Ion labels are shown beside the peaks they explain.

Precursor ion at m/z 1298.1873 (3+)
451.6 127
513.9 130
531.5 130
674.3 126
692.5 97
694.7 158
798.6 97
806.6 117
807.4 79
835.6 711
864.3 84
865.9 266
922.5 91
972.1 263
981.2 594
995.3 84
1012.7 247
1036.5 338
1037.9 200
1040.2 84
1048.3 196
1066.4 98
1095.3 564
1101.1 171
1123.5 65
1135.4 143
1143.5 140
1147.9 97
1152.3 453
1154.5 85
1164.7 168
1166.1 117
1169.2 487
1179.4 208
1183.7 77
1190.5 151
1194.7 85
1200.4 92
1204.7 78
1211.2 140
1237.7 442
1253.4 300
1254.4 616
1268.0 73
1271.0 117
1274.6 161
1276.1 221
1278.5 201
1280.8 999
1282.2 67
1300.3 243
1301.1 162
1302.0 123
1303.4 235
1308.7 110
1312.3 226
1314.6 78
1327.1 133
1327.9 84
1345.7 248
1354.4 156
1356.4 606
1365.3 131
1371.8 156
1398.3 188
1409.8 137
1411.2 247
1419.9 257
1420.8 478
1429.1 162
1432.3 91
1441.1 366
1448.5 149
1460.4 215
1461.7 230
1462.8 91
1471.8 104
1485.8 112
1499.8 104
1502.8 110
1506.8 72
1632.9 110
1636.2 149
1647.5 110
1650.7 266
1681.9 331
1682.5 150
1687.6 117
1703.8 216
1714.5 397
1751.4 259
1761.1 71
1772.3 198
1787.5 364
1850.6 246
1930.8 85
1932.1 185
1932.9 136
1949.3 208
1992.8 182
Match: no peptide assigned
Observed mass: 3891.540 Da

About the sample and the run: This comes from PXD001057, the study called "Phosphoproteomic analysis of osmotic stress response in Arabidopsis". The sample derives from Arabidopsis thaliana. Conditions of this sample: strain: Columbia-0; genotype: wild type; time: 10 d growth, 5 min treatment; medium: modified Murashige and Skoog liquid medium with 1% sucrose; extract: soluble fraction, phosphopeptides enriched by TiO2; fraction: SCX fraction 7. Tandem mass spectra were obtained on LTQ Orbitrap. Low-resolution MS/MS; allow 0.5 m/z on fragment masses.